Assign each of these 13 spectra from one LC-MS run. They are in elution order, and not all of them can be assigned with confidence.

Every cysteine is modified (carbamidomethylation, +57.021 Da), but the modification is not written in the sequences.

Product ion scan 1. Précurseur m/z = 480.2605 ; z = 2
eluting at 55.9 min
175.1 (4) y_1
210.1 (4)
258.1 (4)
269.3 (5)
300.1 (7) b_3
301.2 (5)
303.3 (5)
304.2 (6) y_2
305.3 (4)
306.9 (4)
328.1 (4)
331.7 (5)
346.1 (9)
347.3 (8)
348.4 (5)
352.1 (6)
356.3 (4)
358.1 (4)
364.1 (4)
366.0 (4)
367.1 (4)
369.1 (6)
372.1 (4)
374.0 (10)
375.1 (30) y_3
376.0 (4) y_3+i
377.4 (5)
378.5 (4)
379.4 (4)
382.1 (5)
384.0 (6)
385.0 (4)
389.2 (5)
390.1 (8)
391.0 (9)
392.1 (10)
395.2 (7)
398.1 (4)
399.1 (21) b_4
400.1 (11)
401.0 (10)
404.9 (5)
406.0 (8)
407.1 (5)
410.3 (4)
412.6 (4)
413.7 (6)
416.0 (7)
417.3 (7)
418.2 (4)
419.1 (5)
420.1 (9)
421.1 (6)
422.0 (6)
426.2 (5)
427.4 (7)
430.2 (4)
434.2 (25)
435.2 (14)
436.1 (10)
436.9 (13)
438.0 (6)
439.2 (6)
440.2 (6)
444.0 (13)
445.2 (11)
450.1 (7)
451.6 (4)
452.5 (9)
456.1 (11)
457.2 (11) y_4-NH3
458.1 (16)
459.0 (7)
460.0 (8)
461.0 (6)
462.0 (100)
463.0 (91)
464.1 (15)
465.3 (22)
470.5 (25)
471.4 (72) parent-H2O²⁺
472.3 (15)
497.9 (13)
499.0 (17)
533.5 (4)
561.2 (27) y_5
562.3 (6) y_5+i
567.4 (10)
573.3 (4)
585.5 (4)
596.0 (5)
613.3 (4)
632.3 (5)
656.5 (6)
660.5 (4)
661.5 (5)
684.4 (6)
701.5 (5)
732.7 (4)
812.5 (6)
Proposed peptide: [Formyl]-ISAVSVAER (0.85); else anything else (0.15)
Elemental formula: C40H70N12O15
Theoretical neutral mass: 958.5084 Da
Mass error: -2.0 ppm
Bonds covered: 5 of 8
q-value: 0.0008
Organism: Homo sapiens

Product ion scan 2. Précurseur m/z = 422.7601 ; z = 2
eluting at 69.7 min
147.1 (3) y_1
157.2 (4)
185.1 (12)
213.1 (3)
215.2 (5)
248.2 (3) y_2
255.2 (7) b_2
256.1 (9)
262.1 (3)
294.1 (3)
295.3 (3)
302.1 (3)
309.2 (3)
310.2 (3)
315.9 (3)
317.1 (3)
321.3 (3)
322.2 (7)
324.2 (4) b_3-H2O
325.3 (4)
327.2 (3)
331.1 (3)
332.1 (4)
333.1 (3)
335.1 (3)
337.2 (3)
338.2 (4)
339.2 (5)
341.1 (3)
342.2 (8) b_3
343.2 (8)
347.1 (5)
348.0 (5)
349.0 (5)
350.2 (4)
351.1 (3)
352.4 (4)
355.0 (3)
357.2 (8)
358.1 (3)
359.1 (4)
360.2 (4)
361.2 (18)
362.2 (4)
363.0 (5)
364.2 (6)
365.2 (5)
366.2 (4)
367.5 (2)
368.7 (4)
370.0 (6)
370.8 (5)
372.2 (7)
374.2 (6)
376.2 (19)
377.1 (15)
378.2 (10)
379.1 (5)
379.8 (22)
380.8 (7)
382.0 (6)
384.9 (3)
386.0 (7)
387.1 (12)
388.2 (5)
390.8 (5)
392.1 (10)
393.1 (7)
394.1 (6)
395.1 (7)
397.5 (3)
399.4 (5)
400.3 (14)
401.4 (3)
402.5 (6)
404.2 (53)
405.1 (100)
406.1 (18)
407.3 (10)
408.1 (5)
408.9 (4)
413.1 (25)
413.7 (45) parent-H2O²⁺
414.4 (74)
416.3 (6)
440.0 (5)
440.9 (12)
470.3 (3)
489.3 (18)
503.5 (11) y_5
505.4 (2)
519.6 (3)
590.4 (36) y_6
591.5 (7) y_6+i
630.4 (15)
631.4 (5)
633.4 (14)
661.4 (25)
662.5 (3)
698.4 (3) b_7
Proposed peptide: [Formyl]-ILSGVVTK (0.85); else anything else (0.15)
Elemental formula: C38H69N9O12
Theoretical neutral mass: 843.5066 Da
Mass error: -1.1 ppm
Bonds covered: 4 of 7
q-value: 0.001
Organism: Homo sapiens

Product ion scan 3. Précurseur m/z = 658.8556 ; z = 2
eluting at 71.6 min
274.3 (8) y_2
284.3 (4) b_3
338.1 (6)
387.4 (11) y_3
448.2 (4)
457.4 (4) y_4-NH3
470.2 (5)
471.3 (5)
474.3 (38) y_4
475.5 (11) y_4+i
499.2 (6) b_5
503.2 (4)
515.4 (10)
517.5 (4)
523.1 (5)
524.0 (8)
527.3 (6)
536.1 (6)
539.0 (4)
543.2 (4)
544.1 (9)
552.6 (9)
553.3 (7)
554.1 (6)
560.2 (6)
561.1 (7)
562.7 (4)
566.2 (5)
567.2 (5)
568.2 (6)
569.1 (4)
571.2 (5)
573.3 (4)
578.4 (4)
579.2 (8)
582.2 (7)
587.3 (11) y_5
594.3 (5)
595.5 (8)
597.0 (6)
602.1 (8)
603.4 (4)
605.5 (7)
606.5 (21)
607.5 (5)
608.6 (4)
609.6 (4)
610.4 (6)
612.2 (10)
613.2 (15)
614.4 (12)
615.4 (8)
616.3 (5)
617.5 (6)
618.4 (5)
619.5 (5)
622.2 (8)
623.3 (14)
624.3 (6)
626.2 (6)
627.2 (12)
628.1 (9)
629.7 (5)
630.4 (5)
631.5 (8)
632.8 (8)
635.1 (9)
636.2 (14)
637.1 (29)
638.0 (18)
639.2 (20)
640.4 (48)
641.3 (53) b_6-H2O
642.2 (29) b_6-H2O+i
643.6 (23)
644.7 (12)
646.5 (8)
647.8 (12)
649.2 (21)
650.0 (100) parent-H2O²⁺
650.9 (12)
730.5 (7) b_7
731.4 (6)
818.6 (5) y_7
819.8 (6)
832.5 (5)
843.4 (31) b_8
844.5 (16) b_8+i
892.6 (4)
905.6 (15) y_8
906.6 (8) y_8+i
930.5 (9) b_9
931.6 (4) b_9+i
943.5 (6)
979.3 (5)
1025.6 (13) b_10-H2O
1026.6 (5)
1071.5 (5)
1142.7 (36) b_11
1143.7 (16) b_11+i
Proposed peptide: [Formyl]-LAAQSCALSLVR (0.90)
Elemental formula: C55H97N17O18S
Theoretical neutral mass: 1315.6918 Da
Mass error: +3.7 ppm
Bonds covered: 8 of 11
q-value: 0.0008
Organism: Homo sapiens

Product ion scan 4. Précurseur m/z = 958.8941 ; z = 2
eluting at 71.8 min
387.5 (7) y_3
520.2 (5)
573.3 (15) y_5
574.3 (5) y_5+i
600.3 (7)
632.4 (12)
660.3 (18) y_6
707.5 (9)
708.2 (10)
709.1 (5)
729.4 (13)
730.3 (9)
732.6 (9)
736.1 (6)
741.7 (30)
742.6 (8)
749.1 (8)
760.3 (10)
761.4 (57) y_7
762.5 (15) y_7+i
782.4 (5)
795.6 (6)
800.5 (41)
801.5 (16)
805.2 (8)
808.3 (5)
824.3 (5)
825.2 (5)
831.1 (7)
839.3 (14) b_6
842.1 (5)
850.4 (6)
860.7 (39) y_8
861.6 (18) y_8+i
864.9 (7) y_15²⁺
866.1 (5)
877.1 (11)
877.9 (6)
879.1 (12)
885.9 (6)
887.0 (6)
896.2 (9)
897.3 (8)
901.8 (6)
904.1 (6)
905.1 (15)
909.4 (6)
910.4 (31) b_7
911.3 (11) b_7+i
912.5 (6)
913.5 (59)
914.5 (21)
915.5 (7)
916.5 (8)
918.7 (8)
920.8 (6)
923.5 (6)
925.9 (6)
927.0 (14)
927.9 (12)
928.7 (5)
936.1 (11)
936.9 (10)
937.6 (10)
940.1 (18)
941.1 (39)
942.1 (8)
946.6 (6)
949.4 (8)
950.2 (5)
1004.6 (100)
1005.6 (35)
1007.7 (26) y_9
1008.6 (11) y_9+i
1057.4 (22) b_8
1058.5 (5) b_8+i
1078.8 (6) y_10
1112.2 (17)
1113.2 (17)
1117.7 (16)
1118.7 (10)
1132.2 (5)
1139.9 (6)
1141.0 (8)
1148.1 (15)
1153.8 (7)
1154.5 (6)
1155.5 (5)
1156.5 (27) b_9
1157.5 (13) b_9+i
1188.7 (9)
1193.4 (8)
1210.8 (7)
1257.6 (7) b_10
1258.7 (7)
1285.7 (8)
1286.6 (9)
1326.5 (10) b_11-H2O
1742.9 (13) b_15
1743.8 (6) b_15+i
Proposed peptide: [Formyl]-CNDCNM[Oxidation]AFVTSGELVR (0.85); else anything else (0.15)
Elemental formula: C76H121N23O29S3
Theoretical neutral mass: 1915.7863 Da
Mass error: -6.6 ppm
Bonds covered: 9 of 15
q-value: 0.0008
Organism: Homo sapiens

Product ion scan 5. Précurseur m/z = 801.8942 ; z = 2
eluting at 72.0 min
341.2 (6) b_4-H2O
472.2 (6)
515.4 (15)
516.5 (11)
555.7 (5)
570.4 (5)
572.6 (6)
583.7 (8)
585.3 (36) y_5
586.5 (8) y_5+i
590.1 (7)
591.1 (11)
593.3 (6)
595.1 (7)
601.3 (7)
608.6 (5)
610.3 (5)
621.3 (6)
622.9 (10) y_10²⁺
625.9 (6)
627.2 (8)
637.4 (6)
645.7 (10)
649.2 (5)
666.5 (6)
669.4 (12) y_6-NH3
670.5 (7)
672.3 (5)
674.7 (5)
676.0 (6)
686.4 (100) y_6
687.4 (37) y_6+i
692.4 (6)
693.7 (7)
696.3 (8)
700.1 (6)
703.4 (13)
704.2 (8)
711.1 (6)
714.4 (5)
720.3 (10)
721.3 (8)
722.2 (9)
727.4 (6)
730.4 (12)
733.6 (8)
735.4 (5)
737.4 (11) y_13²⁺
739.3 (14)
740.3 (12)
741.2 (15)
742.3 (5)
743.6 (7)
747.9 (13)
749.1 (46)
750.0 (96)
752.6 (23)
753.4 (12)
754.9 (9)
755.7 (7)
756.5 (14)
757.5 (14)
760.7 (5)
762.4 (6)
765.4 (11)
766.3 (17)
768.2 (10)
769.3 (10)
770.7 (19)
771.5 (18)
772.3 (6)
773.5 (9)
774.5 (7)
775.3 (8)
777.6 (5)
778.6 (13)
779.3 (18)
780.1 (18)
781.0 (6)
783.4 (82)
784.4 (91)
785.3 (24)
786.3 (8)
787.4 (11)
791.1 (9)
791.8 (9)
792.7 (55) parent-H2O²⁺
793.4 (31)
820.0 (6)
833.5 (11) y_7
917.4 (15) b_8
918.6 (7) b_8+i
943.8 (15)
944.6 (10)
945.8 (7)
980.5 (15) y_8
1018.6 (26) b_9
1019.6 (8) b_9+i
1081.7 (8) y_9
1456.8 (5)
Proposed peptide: [Formyl]-TGTAYTFFTPNNIK (0.85); else anything else (0.15)
Elemental formula: C74H107N17O23
Theoretical neutral mass: 1601.7726 Da
Mass error: +0.8 ppm
Bonds covered: 7 of 13
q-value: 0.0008
Organism: Homo sapiens

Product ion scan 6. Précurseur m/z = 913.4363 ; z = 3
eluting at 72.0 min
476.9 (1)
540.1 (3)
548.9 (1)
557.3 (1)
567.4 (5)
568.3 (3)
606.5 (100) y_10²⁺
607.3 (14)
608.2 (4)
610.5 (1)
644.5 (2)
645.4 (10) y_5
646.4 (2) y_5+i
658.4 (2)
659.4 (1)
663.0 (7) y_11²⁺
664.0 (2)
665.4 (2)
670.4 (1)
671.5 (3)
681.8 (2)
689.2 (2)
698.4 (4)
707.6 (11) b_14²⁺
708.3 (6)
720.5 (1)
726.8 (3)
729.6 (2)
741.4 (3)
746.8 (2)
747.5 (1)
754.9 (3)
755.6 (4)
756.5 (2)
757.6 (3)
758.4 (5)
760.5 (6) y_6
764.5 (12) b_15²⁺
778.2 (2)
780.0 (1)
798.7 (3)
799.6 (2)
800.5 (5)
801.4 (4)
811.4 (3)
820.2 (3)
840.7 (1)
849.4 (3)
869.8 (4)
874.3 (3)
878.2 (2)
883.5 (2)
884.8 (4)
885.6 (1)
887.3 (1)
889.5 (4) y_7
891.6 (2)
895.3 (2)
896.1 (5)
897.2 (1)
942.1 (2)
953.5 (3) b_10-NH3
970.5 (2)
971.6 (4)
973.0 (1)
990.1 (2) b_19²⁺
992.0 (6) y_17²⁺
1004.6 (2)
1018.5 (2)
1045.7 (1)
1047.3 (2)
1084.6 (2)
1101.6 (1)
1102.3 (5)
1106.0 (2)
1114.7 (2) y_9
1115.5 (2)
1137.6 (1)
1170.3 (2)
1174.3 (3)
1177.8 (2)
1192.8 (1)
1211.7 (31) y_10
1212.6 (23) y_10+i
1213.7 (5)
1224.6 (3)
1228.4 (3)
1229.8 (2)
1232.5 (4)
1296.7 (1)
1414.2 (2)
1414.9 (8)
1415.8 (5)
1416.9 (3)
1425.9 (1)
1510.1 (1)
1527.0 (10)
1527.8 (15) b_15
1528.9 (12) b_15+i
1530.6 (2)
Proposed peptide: VGANGEVETLEQ[Deamidated]GELPPQEDPSWQK (0.70); else VGAN[Deamidated]GEVETLEQGELPPQEDPSWQK (0.25)
The fragments leave the site open.
Organism: Homo sapiens

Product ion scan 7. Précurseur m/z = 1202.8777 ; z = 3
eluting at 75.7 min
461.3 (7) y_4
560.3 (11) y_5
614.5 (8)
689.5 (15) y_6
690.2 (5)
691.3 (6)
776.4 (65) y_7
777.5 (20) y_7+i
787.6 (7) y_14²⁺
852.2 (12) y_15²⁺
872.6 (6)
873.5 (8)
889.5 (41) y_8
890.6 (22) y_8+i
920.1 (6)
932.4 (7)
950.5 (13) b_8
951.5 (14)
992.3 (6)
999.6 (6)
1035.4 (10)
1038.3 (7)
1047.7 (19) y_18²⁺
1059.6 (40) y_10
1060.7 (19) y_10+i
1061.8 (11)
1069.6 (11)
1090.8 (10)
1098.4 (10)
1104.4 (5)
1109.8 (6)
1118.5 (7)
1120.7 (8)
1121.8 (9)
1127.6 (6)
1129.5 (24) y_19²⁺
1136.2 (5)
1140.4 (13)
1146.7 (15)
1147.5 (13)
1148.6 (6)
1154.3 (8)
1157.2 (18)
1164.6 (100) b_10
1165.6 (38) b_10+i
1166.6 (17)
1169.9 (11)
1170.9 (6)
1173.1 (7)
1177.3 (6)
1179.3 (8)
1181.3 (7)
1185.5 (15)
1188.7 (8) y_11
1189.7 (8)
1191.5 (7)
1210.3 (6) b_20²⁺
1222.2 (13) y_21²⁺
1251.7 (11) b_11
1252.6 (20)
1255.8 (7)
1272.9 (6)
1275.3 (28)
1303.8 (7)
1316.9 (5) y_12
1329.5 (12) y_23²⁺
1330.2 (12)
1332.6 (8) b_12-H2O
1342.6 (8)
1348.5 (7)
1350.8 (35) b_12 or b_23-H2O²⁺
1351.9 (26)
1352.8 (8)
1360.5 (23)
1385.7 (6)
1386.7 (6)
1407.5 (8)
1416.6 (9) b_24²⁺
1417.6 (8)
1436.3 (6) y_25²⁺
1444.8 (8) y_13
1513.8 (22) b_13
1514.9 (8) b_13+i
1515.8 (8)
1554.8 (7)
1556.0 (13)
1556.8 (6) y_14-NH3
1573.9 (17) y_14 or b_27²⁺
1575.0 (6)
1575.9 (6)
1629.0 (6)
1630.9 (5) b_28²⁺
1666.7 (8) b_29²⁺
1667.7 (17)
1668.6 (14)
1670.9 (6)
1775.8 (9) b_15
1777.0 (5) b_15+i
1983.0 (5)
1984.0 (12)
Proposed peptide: YTEEGK[Formyl]DVDVSVYDFEEEQQEGLLSEVNAEK (0.75); else [Formyl]-YTEEGKDVDVSVYDFEEEQQEGLLSEVNAEK (0.10); else anything else (0.15)
The fragments leave the site open.
Organism: Homo sapiens

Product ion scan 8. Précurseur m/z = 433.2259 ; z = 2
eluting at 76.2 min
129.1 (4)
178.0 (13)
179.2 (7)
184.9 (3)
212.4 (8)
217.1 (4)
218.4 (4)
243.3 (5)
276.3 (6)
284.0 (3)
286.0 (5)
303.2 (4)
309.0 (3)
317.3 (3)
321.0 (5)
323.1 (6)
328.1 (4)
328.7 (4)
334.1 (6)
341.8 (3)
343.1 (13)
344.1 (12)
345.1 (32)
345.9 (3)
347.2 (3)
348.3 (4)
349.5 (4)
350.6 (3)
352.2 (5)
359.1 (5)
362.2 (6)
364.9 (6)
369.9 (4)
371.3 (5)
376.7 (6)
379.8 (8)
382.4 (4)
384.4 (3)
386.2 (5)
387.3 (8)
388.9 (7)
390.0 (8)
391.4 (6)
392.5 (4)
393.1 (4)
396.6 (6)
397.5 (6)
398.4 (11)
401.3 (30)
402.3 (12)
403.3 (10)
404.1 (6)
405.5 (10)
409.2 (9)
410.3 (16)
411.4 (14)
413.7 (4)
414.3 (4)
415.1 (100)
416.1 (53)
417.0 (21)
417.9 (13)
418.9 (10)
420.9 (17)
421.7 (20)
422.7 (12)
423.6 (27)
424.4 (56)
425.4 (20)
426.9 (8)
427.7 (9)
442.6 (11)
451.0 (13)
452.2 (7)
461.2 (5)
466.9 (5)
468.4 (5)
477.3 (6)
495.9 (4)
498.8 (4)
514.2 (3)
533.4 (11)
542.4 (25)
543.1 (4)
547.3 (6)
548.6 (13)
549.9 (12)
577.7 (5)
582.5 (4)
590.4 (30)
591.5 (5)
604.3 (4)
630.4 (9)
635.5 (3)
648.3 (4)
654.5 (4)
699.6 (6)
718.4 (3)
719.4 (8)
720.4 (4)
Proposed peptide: no peptide assigned

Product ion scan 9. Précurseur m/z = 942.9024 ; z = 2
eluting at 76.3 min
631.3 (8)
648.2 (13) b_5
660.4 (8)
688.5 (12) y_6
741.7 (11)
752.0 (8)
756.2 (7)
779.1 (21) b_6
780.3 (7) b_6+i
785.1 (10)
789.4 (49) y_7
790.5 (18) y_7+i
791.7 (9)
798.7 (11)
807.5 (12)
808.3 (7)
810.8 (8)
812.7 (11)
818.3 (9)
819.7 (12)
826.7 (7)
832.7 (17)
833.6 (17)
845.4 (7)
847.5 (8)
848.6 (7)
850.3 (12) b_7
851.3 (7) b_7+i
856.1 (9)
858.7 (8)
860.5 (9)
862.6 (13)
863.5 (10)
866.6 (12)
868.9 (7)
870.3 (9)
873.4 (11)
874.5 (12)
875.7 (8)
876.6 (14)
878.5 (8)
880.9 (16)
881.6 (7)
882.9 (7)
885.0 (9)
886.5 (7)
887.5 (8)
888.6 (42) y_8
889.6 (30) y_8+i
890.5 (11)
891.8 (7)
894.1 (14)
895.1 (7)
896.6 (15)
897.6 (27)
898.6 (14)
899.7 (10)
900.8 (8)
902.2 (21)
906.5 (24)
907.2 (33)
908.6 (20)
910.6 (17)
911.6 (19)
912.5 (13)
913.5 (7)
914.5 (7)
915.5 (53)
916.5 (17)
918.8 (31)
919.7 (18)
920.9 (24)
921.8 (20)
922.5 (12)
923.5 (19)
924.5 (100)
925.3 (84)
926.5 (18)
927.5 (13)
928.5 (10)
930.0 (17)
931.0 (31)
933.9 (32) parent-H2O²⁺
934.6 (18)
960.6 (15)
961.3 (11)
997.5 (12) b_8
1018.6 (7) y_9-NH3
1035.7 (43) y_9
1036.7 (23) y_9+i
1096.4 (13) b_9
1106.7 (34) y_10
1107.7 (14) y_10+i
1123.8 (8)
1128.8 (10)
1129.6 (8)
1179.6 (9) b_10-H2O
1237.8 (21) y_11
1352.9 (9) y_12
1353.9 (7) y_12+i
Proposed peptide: CPDCDMAFVTS[Formyl]GELVR (0.50); else CPDCDMAFVT[Formyl]SGELVR (0.35); else anything else (0.15)
The fragments leave the site open.
Organism: Homo sapiens

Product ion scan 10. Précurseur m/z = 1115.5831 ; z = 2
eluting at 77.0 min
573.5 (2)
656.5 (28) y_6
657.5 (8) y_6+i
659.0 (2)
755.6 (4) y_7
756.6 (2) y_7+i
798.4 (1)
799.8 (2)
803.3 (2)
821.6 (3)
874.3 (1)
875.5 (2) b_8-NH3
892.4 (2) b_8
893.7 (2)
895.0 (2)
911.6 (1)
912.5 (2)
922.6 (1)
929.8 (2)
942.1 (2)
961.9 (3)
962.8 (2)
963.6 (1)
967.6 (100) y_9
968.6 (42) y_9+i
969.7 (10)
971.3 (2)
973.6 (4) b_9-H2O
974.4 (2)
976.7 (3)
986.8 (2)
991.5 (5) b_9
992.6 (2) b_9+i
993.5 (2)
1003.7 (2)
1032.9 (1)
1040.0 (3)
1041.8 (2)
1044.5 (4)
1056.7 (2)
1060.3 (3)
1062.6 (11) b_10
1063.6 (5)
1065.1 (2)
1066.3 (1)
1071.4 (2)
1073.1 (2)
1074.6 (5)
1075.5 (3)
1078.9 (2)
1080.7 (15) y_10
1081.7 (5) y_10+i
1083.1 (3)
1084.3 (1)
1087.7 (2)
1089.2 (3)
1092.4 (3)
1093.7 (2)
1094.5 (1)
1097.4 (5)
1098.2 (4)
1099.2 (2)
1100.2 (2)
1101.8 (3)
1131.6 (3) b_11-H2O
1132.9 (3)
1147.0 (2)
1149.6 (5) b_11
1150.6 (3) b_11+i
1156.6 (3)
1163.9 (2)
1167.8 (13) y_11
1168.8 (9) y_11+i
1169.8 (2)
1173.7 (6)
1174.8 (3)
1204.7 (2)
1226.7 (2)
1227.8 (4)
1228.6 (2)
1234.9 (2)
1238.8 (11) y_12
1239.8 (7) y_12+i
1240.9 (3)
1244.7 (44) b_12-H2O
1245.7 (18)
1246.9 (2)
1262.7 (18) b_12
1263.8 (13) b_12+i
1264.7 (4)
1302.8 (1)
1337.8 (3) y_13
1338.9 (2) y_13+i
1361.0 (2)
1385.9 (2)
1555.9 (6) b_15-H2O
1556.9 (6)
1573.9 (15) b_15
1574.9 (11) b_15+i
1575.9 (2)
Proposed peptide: GAIETYQEVASLPDVPADLLK at M+1 (0.90)
Elemental formula: C100H161N23O34
Theoretical neutral mass: 2228.1576 Da
Bonds covered: 7 of 20
Organism: Homo sapiens

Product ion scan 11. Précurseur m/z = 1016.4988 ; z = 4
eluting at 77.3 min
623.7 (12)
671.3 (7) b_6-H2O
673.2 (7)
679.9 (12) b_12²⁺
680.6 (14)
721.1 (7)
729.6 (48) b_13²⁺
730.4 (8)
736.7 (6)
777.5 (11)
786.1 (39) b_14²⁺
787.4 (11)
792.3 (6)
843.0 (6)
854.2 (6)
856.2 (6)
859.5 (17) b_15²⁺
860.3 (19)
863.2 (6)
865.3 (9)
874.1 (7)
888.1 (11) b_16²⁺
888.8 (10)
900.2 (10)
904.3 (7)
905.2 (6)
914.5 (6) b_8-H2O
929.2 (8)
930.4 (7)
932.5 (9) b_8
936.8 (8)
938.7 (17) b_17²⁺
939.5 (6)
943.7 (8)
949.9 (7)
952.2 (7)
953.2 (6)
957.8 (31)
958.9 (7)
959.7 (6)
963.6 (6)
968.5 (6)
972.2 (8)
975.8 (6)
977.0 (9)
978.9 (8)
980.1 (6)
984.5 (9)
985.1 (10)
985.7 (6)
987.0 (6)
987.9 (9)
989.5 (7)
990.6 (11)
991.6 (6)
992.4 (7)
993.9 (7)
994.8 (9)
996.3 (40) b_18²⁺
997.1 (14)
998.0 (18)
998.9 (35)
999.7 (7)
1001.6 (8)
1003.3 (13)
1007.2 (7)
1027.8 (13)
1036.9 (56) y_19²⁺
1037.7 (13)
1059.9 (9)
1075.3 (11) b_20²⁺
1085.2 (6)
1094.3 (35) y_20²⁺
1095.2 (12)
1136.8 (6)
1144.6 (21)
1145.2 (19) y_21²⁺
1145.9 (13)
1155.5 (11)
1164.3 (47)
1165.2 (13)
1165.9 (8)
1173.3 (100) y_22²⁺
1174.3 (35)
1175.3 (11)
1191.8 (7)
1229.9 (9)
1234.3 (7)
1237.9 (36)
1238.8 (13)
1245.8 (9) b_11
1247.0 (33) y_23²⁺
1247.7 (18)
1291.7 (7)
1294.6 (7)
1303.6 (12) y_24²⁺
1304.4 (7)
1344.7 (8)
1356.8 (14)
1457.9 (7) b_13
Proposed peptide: QVFAENKDEIALVLFGTDGTDN[Deamidated]PLSGGDQYQNITVHR (0.25); else QVFAENKDEIALVLFGTDGTDNPLSGGDQYQ[Deamidated]NITVHR (0.15); else QVFAENKDEIALVLFGTDGTDNPLSGGDQ[Deamidated]YQNITVHR (0.10); else QVFAENKDEIALVLFGTDGTDNPLSGGDQYQN[Deamidated]ITVHR (0.10); else anything else (0.40)
The fragments leave the site open.

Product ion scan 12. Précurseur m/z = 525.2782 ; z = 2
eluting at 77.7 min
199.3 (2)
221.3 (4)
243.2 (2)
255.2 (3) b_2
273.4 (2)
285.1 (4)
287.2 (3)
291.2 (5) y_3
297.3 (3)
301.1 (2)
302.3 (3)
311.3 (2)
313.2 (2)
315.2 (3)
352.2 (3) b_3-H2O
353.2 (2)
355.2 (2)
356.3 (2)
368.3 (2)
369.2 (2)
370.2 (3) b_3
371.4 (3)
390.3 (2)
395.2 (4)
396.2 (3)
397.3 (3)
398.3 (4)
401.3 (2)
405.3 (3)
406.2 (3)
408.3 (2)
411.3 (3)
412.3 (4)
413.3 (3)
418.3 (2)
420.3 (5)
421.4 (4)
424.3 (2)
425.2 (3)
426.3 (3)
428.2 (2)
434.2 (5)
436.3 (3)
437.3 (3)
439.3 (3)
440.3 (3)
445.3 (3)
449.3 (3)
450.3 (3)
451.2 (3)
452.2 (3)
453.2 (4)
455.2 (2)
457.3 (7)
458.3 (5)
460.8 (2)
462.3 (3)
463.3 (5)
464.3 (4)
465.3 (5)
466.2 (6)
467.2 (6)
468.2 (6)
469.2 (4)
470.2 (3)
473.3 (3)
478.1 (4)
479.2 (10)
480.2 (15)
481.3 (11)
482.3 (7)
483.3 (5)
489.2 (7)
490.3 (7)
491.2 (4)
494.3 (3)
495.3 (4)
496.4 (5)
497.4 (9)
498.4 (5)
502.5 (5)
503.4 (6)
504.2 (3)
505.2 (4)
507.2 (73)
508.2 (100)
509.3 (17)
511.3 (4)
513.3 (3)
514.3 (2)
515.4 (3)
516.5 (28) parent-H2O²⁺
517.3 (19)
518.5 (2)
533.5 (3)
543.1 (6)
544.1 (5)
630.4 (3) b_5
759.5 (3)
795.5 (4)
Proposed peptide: [Formyl]-LIDFLESGK (0.40); else anything else (0.60)

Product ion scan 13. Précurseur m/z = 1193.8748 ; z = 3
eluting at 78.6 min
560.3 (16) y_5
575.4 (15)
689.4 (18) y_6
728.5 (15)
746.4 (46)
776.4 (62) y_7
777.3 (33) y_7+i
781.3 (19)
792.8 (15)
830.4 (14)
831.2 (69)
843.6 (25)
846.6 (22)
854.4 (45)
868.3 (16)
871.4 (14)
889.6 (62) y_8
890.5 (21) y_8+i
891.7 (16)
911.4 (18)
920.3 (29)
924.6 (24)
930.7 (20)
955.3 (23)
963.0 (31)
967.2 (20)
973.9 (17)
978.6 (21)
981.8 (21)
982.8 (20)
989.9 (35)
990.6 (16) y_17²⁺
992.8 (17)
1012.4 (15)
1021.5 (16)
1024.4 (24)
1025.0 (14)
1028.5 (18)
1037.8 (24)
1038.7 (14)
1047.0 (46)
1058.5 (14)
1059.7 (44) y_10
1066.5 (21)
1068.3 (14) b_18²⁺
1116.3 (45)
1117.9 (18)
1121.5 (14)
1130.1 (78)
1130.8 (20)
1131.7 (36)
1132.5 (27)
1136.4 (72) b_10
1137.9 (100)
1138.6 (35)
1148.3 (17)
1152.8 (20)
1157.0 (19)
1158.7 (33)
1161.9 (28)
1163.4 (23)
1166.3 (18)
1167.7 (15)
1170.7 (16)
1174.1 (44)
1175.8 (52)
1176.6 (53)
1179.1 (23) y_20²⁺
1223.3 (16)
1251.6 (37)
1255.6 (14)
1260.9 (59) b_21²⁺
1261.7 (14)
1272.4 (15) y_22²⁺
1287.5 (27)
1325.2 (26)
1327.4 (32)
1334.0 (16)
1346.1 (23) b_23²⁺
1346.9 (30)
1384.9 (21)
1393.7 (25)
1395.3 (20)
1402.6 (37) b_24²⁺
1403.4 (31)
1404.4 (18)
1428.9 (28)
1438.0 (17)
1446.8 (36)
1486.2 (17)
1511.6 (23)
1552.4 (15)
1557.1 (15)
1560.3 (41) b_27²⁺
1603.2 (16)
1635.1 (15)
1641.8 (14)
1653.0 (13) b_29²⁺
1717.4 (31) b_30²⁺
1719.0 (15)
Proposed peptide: YTEEGKDVDVSVYDFEEEQ[Deamidated]QEGLLSEVNAEK (0.50); else YTEEGKDVDVSVYDFEEEQQ[Deamidated]EGLLSEVNAEK (0.30); else anything else (0.20)
The fragments leave the site open.

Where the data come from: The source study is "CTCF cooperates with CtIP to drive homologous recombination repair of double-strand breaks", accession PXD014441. organism=Homo sapiens. Experimental condition: strain: HEK293T; material: cells; genotype: transient expression of SFB-tagged CTCF; treatment: untreated; dose: 0 Gy; extract: SFB tandem affinity pull-down (streptavidin, S-protein), in-gel trypsin digest. Digest: trypsin. Mass spectrometer: Orbitrap Fusion Lumos. Fragmentation method: CID. Expect fragment mass errors of up to 0.5 m/z.